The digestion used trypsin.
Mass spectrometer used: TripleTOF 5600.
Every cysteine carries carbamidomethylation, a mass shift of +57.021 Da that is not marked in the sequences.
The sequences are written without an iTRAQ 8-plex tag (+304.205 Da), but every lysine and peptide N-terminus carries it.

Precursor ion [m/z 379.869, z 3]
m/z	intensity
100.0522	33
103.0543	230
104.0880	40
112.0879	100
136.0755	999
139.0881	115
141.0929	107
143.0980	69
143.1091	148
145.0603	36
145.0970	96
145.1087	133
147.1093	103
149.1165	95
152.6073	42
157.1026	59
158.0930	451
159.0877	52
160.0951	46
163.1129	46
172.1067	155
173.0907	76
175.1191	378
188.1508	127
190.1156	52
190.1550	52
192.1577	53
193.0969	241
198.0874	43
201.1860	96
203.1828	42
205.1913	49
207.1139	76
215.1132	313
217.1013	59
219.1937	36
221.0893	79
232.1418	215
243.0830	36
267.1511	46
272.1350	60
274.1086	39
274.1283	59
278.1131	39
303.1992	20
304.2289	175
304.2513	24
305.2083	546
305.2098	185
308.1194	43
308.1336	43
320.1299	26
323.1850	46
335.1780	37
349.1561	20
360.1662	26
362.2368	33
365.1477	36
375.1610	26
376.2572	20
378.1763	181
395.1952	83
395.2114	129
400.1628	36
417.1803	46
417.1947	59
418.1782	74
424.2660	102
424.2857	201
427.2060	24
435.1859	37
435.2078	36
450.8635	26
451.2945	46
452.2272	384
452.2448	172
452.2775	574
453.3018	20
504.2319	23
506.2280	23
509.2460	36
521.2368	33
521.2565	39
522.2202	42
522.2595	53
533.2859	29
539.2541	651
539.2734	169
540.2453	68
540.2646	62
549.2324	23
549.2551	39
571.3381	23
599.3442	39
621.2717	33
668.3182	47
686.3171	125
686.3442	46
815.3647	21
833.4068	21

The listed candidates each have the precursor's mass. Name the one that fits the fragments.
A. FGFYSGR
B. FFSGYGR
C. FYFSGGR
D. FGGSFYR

B, peptide FFSGYGR. Matched b and y ions per candidate: 4 for A, 8 for B, 4 for C and 3 for D.

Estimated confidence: 0.99
Peak identities: 112.0879 is imm. R-17 | 136.0755 is imm. Y | 145.0603 is internal SG | 158.0930 is y(1)-17 | 175.1191 is y(1) | 193.0969 is internal GY-28 | 215.1132 is y(2)-17 | 221.0893 is internal GY | 232.1418 is y(2) | 278.1131 is internal GYG | 305.2098 is intact tag | 365.1477 is internal SGYG | 378.1763 is y(3)-17 | 395.2114 is y(3) | 424.2857 is a(1) | 452.2272 is y(4) | 452.2775 is b(1) | 521.2565 is y(5)-18 | 539.2541 is y(5) | 599.3442 is b(2) | 668.3182 is y(6)-18 | 686.3171 is y(6)